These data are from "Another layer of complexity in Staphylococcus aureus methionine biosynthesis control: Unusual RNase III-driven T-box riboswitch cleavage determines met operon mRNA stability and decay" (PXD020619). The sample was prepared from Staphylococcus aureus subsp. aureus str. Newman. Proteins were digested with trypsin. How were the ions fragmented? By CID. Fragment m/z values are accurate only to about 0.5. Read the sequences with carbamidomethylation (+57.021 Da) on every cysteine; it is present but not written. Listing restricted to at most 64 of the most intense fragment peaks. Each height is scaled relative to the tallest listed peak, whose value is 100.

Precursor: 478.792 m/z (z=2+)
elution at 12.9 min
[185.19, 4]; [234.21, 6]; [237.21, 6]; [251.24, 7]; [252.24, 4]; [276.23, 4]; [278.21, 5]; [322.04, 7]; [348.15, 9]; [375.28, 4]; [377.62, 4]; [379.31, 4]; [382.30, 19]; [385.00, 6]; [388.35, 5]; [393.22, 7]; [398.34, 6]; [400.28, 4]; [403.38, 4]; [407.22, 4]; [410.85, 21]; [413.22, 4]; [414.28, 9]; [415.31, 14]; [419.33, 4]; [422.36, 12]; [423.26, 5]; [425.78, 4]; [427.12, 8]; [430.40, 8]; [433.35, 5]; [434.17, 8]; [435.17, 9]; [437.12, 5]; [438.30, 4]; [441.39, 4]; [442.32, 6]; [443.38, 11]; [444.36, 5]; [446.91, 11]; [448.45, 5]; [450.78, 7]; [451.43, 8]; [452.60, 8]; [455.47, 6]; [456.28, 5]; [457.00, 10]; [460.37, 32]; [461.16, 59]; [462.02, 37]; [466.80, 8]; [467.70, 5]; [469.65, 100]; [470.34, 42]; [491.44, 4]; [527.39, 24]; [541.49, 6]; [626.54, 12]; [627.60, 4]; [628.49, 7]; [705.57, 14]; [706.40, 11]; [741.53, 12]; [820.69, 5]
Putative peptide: K[Label:13C(6)15N(2)]GHVGVVSR[Label:13C(6)15N(4)], probability 95%
Formula: C28[13C]12H71N9[15N]6O11 | Monoisotopic mass: 955.5682 Da | Bond coverage: 6 of 8 | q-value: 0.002 | Precursor neutral mass: 955.569 Da | Order not fixed by the main ion series: V6-S8
Peak labels: 185.19 y1; 382.30 y7^2+; 410.85 y8^2+; 430.40 b4; 469.65 precursor-H2O^2+; 470.34 y4; 527.39 y5; 626.54 y6; 627.60 y6 isotope; 820.69 y8